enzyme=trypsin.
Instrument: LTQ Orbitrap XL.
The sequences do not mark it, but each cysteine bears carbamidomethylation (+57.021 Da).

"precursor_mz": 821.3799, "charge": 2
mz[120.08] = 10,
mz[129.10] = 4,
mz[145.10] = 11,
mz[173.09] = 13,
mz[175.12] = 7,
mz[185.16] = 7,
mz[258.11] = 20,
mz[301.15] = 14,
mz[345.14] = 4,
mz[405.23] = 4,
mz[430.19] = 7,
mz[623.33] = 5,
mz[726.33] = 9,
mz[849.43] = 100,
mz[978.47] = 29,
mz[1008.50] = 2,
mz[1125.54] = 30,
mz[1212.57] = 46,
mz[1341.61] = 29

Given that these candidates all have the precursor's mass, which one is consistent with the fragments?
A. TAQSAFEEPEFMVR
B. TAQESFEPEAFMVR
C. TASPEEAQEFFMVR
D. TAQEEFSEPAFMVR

TAQESFEPEAFMVR (B).

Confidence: near certain, 99%
Explained peaks: 175.12 [y1+]; 405.23 [y3+]; 623.33 [y5+]; 849.43 [y7+]; 978.47 [y8+]; 1125.54 [y9+]; 1212.57 [y10+]; 1341.61 [y11+]; 173.09 [b2+]; 301.15 [b3+]; 430.19 [b4+]; 726.33 [y12-H2O++]; 145.10 [a2+]; 258.11 [int(QE)]; 345.14 [int(QES)]; 120.08 [imm(F)]